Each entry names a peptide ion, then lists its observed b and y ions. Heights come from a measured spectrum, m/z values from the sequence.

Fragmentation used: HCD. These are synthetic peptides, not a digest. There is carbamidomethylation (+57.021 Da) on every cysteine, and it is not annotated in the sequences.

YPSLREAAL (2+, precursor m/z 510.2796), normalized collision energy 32
132.102, 18.99 <y1>
203.139, 8.00 <y2>
261.123, 10.00 <b2>
348.155, 2.00 <b3>
409.214, 3.00 <b7 2+>
428.748, 100.00 <y8 2+>
444.732, 2.00 <b8 2+>
559.320, 8.00 <y5>
672.404, 15.00 <y6>
746.383, 2.00 <b6>
759.436, 99.02 <y7>
817.420, 6.00 <b7>
856.489, 66.99 <y8>
888.457, 12.00 <b8>

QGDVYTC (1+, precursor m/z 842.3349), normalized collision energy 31
179.048, 47.31 <y1>
186.087, 25.81 <b2>
280.096, 84.96 <y2>
301.114, 100.00 <b3>
400.183, 36.55 <b4>
443.159, 17.20 <y3>
563.246, 18.27 <b5>

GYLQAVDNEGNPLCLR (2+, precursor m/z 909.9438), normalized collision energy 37
175.119, 39.99 <y1>
221.092, 64.01 <b2>
288.203, 20.00 <y2>
334.176, 29.00 <b3>
448.234, 33.01 <y3>
462.235, 4.00 <b4>
533.272, 10.00 <b5>
561.318, 6.00 <y4>
632.340, 2.00 <b6>
658.370, 100.00 <y5>
772.413, 13.00 <y6>
829.435, 70.02 <y7>
958.477, 21.00 <y8>
1072.520, 62.99 <y9>
1187.547, 72.02 <y10>
1286.616, 45.00 <y11>
1357.653, 45.00 <y12>
1485.711, 7.00 <y13>
1598.796, 1.00 <y14>

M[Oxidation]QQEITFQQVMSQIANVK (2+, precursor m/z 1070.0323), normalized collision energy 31
147.113, 9.00 <y1>
246.181, 11.00 <y2>
276.101, 62.99 <b2>
360.224, 24.00 <y3>
404.160, 58.98 <b3>
431.261, 50.00 <y4>
533.202, 100.00 <b4>
544.345, 30.00 <y5>
646.286, 39.99 <b5>
672.404, 13.00 <y6>
747.334, 18.99 <b6>
759.436, 52.00 <y7>
890.476, 52.98 <y8>
894.403, 10.00 <b7>
989.545, 42.99 <y9>
1022.461, 7.00 <b8>
1117.603, 40.99 <y10>
1150.520, 7.00 <b9>
1245.662, 41.99 <y11>
1249.588, 10.00 <b10>
1380.629, 3.00 <b11>
1392.730, 37.01 <y12>
1493.778, 64.01 <y13>
1606.862, 15.00 <y14>
1735.905, 3.00 <y15>

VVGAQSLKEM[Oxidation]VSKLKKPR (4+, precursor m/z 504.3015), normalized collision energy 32
175.119, 7.00 <y1>
199.144, 12.00 <b2>
256.166, 2.00 <b3>
272.172, 4.00 <y2>
321.227, 1.00 <y5 2+>
385.274, 2.00 <y6 2+>
400.267, 3.00 <y3>
428.790, 2.00 <y7 2+>
520.648, 4.00 <y13 3+>
528.362, 5.00 <y4>
551.842, 2.00 <y9 2+>
563.334, 5.00 <y14 3+>
587.013, 5.00 <y15 3+>
606.021, 100.00 <y16 3+>
616.363, 3.00 <y10 2+>
639.043, 24.00 <y17 3+>
641.446, 5.00 <y5>
680.411, 6.00 <y11 2+>
736.953, 2.00 <y12 2+>
769.541, 1.00 <y6>
780.469, 8.00 <y13 2+>
844.498, 2.00 <y14 2+>

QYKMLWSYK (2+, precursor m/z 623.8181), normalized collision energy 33
147.113, 100.00 <y1>
292.129, 10.00 <b2>
310.176, 70.02 <y2>
397.208, 87.01 <y3>
478.257, 23.00 <y7 2+>
550.765, 3.00 <b8 2+>
551.265, 7.00 <b4>
559.789, 9.00 <y8 2+>
583.287, 75.98 <y4>
664.349, 5.00 <b5>
696.372, 75.98 <y5>
827.412, 97.02 <y6>
850.428, 4.00 <b6>
937.460, 11.00 <b7>
955.507, 83.01 <y7>
1100.523, 6.00 <b8>
1118.570, 11.00 <y8>

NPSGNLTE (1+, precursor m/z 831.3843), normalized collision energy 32
212.103, 100.00 <b2>
249.108, 35.89 <y2>
356.156, 89.75 <b4>
470.199, 97.41 <b5>
583.283, 89.75 <b6>
684.331, 42.31 <b7>
717.341, 91.02 <y7>

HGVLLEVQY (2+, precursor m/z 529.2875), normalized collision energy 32
182.081, 27.00 <y1>
195.088, 4.00 <b2>
294.156, 12.00 <b3>
310.140, 8.00 <y2>
325.187, 4.00 <b6 2+>
374.721, 1.00 <b7 2+>
407.240, 18.01 <b4>
520.324, 26.00 <b5>
649.367, 100.00 <b6>
748.435, 32.01 <b7>
876.494, 12.00 <b8>